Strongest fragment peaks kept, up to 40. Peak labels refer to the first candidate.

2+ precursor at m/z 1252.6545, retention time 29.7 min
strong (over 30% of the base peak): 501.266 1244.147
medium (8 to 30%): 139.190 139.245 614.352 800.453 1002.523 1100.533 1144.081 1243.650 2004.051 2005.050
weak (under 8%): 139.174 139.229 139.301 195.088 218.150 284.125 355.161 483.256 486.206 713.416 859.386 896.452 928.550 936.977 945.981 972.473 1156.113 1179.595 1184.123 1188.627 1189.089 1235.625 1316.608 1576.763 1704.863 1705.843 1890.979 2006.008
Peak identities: {"195.09": "b2", "218.15": "y2", "284.13": "internal PAD", "355.16": "internal PADA", "483.26": "y5-18", "486.21": "b5", "501.27": "y5", "614.35": "y6", "713.42": "y7", "800.45": "y8", "859.39": "b8", "896.45": "b16^2", "928.55": "y9", "936.98": "b17-18^2", "945.98": "b17^2", "972.47": "b9", "1002.52": "b18^2", "1100.53": "b10", "1144.08": "b21^2", "1179.60": "b22^2", "1184.12": "y22^2", "1243.65": "precursor-18^2", "1244.15": "precursor-17^2", "1316.61": "b12", "1576.76": "b14", "1704.86": "b15", "2004.05": "b18", "2005.05": "b18 M+1"}
Possible identities: {"HGAGYKNMLQSEFIKSVIPADAK": "99%"}
Calculated mass: 2503.2893 Da
Mass error: +2.0 ppm
Intensity explained: 82%
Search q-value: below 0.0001
Precursor neutral mass: 2503.294 Da
Residues whose order the peaks leave open: A3-Y5, K6-M8, S11-E12, F13-I14, P19-D21

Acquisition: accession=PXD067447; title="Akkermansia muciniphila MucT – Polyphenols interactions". The sample material stems from Akkermansia muciniphila ATCC BAA-835. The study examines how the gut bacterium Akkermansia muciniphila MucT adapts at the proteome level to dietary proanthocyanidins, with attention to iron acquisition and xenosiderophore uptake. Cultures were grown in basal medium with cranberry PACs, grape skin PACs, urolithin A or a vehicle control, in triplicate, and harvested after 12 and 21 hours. Conditions of this sample: strain: MucT (ATCC BAA-835); material: cells; medium: basal medium; treatment: vehicle control; time: 21 h. The enzyme used for digestion was trypsin. Mass spectrometer Orbitrap Exploris 480, fragmentation HCD.